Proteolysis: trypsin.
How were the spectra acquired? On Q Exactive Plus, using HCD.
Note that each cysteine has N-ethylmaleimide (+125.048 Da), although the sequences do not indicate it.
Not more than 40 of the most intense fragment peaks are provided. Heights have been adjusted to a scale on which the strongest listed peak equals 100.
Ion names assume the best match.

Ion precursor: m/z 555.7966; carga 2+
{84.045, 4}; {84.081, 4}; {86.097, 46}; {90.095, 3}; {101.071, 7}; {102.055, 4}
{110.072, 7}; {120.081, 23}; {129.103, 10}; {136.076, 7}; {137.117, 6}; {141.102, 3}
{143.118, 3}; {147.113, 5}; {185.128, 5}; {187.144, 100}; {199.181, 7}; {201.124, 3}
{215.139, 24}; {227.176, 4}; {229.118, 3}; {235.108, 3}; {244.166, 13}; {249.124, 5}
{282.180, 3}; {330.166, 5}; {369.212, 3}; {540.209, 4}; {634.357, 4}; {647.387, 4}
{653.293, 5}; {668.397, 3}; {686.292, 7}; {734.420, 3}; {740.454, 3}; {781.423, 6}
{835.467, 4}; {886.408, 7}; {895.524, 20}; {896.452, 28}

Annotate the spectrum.
y1 +K = 147.11, y2 +P = 244.17, y5 +YNL = 634.36, y6 +F = 781.42, y7 +D = 896.45, b2 +TL = 215.14, b3 +D = 330.17, y1-18 = 129.10, a2 = 187.14, int. LD-28 = 201.12, int. LD = 229.12, int. DFYN = 540.21, immonium K-17 = 84.08, immonium L/I = 86.10, immonium F = 120.08, immonium Y = 136.08

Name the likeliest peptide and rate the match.
  TLDFYNLPK (confident)

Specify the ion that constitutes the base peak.
m/z 187.144 is identified as a2, representing the first 2 residues (TL), charge 1+, minus CO.

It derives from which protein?
GTPase-activating protein skywalker (sky, Q9VIH7), residues 40 to 48.

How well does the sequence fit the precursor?
The error is +2.6 ppm, given a calculated m/z of 555.7951.